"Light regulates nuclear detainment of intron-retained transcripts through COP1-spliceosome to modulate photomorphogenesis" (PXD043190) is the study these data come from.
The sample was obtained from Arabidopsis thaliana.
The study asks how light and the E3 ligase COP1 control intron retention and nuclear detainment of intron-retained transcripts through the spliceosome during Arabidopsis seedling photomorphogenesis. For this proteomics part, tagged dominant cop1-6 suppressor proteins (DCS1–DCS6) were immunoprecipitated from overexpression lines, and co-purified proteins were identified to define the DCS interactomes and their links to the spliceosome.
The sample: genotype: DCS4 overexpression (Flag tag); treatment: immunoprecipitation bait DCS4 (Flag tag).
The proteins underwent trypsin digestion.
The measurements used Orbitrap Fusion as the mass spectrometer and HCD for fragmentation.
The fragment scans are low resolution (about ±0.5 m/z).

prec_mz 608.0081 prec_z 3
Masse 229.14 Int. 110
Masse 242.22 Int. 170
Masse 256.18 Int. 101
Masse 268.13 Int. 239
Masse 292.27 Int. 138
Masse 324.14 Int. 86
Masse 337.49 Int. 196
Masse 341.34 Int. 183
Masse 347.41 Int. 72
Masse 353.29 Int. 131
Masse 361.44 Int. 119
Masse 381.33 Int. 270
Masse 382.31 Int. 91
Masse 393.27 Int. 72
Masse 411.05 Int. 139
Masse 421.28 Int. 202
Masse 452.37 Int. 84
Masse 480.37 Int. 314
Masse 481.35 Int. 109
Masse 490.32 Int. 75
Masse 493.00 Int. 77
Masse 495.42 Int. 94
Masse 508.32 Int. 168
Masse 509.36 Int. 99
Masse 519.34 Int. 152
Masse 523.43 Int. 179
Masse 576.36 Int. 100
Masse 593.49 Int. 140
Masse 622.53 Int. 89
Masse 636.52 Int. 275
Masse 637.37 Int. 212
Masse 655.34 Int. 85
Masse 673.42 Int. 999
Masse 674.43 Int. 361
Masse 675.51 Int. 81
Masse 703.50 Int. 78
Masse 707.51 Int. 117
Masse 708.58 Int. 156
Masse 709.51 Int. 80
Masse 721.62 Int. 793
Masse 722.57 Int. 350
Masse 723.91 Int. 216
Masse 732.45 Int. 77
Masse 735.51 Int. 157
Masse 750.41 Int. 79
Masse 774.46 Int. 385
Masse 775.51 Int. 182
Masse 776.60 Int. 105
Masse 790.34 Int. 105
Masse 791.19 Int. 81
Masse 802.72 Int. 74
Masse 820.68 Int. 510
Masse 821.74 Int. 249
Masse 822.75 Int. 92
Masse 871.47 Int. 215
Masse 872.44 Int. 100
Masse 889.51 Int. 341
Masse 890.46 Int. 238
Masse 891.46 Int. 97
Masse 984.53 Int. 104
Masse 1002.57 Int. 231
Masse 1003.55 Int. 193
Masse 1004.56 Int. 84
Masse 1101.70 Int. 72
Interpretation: LKVPGILVIDTPGHESF - 0.50; LKVPGLLVIDTPGHESF - 0.50
These differ only by I and L, which have the same mass.
Interpreted peaks for the first candidate: 242.22 (b2), 337.49 (y6^2), 341.34 (b3), 361.44 (b7^2), 411.05 (b8^2), 493.00 (y9-H2O^2), 495.42 (b5), 519.34 (y4), 576.36 (y5), 655.34 (y6-H2O), 673.42 (y6), 674.43 (y6 M+1), 703.50 (b7-H2O), 721.62 (b7), 722.57 (b7 M+1), 732.45 (y14-H2O^2), 774.46 (y7), 775.51 (y7 M+1), 802.72 (b8-H2O), 820.68 (b8), 821.74 (b8 M+1), 871.47 (y8-H2O), 872.44 (y8-H2O M+1), 889.51 (y8), 890.46 (y8 M+1), 984.53 (y9-H2O), 1002.57 (y9), 1101.70 (y10)